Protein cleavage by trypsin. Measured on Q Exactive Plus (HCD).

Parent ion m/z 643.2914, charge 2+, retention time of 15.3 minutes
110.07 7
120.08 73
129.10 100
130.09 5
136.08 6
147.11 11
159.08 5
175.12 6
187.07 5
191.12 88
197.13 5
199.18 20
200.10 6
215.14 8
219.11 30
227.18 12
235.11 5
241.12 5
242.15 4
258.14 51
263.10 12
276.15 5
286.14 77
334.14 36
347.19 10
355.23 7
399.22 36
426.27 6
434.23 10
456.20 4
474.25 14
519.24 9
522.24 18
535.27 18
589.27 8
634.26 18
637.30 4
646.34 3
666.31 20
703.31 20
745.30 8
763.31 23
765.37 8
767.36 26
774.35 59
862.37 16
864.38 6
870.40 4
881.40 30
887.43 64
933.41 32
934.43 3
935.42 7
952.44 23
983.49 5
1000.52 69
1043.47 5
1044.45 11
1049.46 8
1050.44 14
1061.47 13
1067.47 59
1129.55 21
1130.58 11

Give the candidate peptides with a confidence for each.
* AFDANTMTSAEK (99%)

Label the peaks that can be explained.
120.08 imm(F), 129.10 y1-H2O, 130.09 y1-NH3, 147.11 y1, 159.08 internal-SA, 187.07 internal-DA, 191.12 a2, 219.11 b2, 235.11 internal-FD-CO, 258.14 y2-H2O, 263.10 internal-FD, 276.15 y2, 334.14 b3, 347.19 y3, 434.23 y4, 535.27 y5, 666.31 y6, 767.36 y7, 864.38 y8-NH3, 881.40 y8, 934.43 y9-H2O, 935.42 y9-NH3, 952.44 y9, 1049.46 y10-H2O, 1050.44 y10-NH3, 1067.47 y10